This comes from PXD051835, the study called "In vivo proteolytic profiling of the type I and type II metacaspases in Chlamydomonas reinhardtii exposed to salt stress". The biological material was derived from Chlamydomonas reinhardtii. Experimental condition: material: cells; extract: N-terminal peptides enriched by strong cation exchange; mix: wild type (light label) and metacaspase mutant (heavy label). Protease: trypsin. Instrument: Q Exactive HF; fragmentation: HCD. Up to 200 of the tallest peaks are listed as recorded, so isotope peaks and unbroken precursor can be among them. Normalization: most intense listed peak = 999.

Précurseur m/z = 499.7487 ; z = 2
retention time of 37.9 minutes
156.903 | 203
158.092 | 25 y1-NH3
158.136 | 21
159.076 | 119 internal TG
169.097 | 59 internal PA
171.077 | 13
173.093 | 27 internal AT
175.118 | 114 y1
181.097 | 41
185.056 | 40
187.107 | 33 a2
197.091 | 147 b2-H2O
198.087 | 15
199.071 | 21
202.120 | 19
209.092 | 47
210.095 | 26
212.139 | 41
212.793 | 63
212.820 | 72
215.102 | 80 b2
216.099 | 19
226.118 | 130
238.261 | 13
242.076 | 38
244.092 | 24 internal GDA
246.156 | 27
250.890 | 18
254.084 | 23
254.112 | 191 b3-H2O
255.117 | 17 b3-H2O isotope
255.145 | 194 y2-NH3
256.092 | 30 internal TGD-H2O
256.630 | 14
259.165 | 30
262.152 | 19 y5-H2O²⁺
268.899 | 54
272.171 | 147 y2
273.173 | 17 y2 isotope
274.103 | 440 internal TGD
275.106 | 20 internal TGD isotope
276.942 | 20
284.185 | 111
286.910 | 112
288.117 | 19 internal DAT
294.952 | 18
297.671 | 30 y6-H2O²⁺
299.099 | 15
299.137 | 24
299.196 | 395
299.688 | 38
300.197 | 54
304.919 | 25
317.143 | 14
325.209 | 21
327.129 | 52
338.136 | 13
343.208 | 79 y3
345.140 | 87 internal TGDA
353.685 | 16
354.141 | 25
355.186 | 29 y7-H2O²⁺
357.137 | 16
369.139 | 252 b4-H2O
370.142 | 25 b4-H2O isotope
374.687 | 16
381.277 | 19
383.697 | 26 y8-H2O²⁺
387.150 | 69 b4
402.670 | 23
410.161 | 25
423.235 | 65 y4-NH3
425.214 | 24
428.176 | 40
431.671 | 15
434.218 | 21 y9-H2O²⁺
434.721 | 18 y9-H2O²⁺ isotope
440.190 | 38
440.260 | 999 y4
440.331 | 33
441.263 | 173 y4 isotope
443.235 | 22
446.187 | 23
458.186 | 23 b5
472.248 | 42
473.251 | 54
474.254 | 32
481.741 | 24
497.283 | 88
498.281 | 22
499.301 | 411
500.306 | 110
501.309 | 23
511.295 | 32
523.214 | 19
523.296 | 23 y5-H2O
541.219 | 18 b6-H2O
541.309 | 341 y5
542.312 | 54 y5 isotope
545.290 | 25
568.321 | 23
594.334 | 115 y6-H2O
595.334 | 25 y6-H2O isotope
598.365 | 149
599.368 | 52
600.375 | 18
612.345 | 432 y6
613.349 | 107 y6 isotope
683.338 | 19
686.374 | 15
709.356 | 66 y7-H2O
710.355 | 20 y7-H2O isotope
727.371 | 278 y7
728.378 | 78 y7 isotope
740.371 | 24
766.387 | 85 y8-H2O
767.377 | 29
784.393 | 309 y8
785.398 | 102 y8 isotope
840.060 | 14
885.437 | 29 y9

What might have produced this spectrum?
1) [+42.0106]-ATGDATPAPR	0.99

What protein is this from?
glutaminase (CHLRE_03g167051v5, A0A2K3DWS8), residues 2 to 11.

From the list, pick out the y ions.
y1, y2, y3, y4, y5, y6, y7, y8 and y9.